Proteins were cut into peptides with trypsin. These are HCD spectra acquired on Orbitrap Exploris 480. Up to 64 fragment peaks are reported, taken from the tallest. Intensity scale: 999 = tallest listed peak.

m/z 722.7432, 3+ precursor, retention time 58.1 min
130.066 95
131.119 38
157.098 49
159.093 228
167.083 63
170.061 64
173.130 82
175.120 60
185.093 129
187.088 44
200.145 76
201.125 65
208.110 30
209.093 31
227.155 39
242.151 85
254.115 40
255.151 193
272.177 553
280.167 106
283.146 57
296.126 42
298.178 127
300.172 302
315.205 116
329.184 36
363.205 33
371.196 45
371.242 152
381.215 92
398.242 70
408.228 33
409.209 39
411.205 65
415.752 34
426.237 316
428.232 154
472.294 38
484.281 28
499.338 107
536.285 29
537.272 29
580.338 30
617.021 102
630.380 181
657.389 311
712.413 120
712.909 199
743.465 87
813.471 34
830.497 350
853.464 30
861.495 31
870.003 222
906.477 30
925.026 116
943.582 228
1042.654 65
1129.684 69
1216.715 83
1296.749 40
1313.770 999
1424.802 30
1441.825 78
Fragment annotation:
m/z 157.098: internal-PS-28
m/z 159.093: imm W
m/z 167.083: internal-PS-18
m/z 173.130: internal-SL-28
m/z 175.120: y1
m/z 185.093: internal-PS
m/z 201.125: internal-SL
m/z 242.151: internal-LQ
m/z 272.177: a2
m/z 280.167: internal-PSL-18
m/z 298.178: internal-PSL
m/z 300.172: b2
m/z 329.184: internal-SLQ
m/z 371.196: internal-PSSV
m/z 371.242: y3
m/z 411.205: b3-17
m/z 415.752: y7(2+)
m/z 426.237: internal-LQPS
m/z 428.232: b3
m/z 472.294: y8(2+)
m/z 484.281: internal-PSSVI
m/z 499.338: y4
m/z 580.338: y16(3+)
m/z 630.380: y5
m/z 657.389: y12(2+)
m/z 712.413: y13-18(2+)
m/z 712.909: y13-17(2+)
m/z 743.465: y6
m/z 813.471: y7-17
m/z 830.497: y7
m/z 853.464: b7
m/z 861.495: y16-17(2+)
m/z 870.003: y16(2+)
m/z 925.026: y17-18(2+)
m/z 943.582: y8
m/z 1042.654: y9
m/z 1129.684: y10
m/z 1216.715: y11
m/z 1296.749: y12-17
m/z 1313.770: y12
m/z 1424.802: y13-17
m/z 1441.825: y13
Shortlist: {"WLQPSLQPSSVISIMKPVR": "confident"}
Chemical formula: C99H164N26O26S
Error: +2.2 ppm
Bonds covered: 14 of 18
Neutral mass: 2165.208 Da
Peptide ends: one end was not made by the enzyme